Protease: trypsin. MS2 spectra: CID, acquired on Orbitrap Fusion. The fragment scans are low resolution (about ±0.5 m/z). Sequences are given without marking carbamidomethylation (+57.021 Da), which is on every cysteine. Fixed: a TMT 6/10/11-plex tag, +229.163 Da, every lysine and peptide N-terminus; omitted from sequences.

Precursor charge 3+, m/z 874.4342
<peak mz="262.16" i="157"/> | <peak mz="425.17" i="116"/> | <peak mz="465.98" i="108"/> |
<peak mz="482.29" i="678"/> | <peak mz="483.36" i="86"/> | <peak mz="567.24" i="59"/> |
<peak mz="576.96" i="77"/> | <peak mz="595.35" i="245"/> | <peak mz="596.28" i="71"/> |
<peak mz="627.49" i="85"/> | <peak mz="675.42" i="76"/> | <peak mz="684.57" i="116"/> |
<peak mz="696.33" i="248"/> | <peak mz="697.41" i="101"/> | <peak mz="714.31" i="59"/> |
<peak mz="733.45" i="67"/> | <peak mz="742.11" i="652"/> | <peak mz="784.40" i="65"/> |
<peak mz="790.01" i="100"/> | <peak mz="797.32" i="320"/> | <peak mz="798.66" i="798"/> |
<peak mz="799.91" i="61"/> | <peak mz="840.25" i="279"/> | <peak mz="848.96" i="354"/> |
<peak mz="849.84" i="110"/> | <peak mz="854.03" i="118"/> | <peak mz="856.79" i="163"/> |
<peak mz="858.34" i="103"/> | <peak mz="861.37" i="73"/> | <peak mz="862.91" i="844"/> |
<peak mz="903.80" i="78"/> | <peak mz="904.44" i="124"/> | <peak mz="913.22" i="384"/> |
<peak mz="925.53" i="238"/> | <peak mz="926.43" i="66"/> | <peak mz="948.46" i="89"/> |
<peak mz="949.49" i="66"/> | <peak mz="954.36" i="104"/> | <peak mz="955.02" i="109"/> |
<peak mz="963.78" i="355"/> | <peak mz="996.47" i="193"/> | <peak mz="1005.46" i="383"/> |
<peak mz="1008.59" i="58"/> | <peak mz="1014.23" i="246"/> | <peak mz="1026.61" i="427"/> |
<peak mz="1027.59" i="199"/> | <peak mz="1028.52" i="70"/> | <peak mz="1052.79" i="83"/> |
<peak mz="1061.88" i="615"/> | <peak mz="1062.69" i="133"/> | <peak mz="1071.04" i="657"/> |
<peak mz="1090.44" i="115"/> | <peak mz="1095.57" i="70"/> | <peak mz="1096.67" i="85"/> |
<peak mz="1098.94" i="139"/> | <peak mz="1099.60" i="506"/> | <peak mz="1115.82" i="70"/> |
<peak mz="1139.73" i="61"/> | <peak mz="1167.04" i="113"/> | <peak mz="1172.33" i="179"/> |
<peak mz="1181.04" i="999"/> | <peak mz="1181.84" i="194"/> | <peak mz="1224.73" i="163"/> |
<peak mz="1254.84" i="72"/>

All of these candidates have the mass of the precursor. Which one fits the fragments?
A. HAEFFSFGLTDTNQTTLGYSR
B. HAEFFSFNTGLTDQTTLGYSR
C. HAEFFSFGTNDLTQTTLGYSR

C, i.e. HAEFFSFGTNDLTQTTLGYSR.

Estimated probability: 99%
Assignments:
mz,ion
1181.04,b19++
798.66,b12++
482.29,y4
742.11,b11++
1026.61,y9
913.22,b14++
963.78,b15++
848.96,b13++
797.32,y7
696.33,y6
1014.23,b16++
595.35,y5
925.53,y8
1027.59,y9 isotope
262.16,y2
1098.94,b18++
684.57,b10++
425.17,y3
954.36,y17++ or b15-H2O++
697.41,y6 isotope
948.46,b6
483.36,y4 isotope
627.49,b9++
576.96,b8++
675.42,b10-H2O++
861.37,b5
1254.84,y11
596.28,y5 isotope
1095.57,b7
949.49,b6 isotope
926.43,y8 isotope
1139.73,y10
714.31,b4
567.24,b3
1008.59,y9-H2O